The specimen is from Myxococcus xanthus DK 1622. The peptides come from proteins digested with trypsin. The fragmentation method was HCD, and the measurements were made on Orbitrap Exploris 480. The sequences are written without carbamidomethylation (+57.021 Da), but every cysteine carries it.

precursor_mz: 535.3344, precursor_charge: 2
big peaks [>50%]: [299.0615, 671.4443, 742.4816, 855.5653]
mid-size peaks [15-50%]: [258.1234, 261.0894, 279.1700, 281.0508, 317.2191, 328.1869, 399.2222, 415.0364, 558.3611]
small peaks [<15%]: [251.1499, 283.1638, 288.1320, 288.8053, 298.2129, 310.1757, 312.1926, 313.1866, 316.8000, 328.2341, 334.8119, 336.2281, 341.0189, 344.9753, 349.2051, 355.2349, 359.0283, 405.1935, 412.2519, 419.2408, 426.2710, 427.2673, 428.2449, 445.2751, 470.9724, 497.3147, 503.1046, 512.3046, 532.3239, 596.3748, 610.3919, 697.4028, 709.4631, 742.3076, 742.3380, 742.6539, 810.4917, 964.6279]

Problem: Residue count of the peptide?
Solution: It contains 10 residues.

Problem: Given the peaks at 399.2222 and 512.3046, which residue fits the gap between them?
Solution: The gap equals 113.0824 and corresponds to leucine or isoleucine (L/I), which has a residue mass of 113.0841.

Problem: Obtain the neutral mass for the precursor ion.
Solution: 1068.654 Da, the result of (m/z minus 1.00728) times 2.

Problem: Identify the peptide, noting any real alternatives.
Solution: {"DVLALLQAVK": 0.99}

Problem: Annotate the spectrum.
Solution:
y7	742.4816
y8	855.5653
y6	671.4443
y5	558.3611
b3	328.1869
y3	317.2191
b4	399.2222
y4	445.2751
internal ALLQ	426.2710
internal LAL	298.2129
internal LLQ	355.2349
internal LQA	313.1866
y4-NH3	428.2449
y4-H2O	427.2673
b5	512.3046
y6++	336.2281
b3-H2O	310.1757
internal LQAV	412.2519

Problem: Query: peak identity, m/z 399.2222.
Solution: Ion b4 is the peak at m/z 399.2222: the first 4 residues (DVLA), charge 1+.